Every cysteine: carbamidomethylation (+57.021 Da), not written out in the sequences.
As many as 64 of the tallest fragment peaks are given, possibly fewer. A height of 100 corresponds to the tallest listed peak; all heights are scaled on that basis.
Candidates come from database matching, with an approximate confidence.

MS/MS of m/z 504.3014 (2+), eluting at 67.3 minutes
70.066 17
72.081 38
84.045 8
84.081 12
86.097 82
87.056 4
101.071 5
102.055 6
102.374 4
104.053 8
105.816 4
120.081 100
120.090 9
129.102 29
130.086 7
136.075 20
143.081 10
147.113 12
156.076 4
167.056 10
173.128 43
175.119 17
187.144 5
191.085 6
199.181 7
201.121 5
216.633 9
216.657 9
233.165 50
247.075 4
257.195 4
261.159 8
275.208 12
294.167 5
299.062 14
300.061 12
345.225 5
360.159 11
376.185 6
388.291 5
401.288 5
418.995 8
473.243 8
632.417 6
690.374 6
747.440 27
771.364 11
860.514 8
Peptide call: FLDMLIKK
Posterior probability: 0.99
Calculated monoisotopic mass: 1006.5885 Da
Explained intensity: 57%
Cleavages seen: 6 of 7
Source protein: Apolipoprotein B-100 (APOB, P04114)
Residues: 2419-2426
Observed mass: 1006.588 Da
Fragment ions:
imm. K-NH3: 84.08
imm. L/I: 86.10
imm. M: 104.05
imm. F: 120.08
y1-H2O: 129.10
y1-NH3: 130.09
y1: 147.11
a2: 233.17
internal-DM: 247.08
y2-H2O: 257.20
b2: 261.16
y2: 275.21
internal-LDM: 360.16
b3: 376.19
y3: 388.29
internal-LDML: 473.24
y5: 632.42
y6: 747.44
y7: 860.51

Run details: Biological source: Homo sapiens. Sample details: material: wound fluid; clinical group: fingertip amputation wound; treatment: silicone finger cap. Protein digestion was performed with trypsin. Analysis was carried out on Q Exactive HF.